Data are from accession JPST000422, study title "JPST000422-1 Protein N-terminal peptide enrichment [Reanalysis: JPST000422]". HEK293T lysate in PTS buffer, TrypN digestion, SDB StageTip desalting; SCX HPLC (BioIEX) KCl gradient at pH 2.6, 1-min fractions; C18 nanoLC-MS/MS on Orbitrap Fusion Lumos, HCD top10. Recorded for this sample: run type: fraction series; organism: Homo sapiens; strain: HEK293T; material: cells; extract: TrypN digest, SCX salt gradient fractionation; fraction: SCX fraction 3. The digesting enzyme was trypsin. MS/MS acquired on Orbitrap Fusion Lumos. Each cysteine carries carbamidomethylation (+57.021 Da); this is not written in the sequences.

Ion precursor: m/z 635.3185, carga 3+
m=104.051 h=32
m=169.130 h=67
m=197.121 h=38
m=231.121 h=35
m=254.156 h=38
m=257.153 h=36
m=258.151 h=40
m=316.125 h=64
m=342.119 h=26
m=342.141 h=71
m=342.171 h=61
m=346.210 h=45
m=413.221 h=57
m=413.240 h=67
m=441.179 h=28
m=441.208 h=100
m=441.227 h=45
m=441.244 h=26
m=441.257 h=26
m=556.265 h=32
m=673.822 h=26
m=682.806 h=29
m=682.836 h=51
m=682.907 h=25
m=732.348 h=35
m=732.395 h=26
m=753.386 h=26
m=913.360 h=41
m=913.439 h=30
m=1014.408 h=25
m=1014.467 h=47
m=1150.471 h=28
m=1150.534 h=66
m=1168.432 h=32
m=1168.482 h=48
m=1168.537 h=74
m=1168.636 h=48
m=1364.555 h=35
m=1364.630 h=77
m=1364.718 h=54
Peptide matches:
- [-17.0265]-QVMVVPVGPTCDEYAQK 90%
Elemental formula: C83H130N20O27S2
Monoisotopic mass: 1902.8856 Da
Precursor error: +25.2 ppm
Bonds covered: 7 of 16
Observed mass: 1902.934 Da
Fragment assignments: 104.051 Imm-M, 258.151 y2-NH3, 342.141 b3, 346.210 y3, 413.221 a4, 441.208 b4, 673.822 y12-H2O++, 682.806 y12++, 732.348 y13++, 913.360 y7, 1014.408 y8, 1150.471 y10-H2O, 1168.482 y10, 1364.630 y12